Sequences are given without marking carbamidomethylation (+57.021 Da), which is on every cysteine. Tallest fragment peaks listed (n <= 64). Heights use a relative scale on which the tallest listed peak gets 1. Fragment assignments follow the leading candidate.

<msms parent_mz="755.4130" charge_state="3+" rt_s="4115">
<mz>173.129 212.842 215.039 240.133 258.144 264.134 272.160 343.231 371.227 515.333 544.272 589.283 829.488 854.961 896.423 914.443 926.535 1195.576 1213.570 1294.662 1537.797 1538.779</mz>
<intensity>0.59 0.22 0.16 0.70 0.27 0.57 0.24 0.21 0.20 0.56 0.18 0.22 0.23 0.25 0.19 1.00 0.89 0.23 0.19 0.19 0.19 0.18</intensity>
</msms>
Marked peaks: 173.13 (a2); 240.13 (b3-H2O); 258.14 (b3); 272.16 (int(TGL)); 343.23 (a4); 371.23 (b4); 515.33 (y5); 829.49 (y8); 926.54 (y9); 1537.80 (y15)
Proposed peptide: VTGLVEKPAQEDAPSNLAVIGR [highly likely, 90%]
Elemental formula: C98H166N28O33
Precursor mass error: -0.0 ppm
Explained intensity: 53%
Cleavages seen: 6 of 21
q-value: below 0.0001
Observed mass: 2263.217 Da
Order not fixed by the main ion series: V1-G3, V5-K7, P8-A13, S15-L17, A18-R22

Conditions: Sample from Microbacterium sp. Conditions of this sample: strain: Viu2A. Digestion of the proteins employed trypsin. Note that the instrument was Q Exactive HF.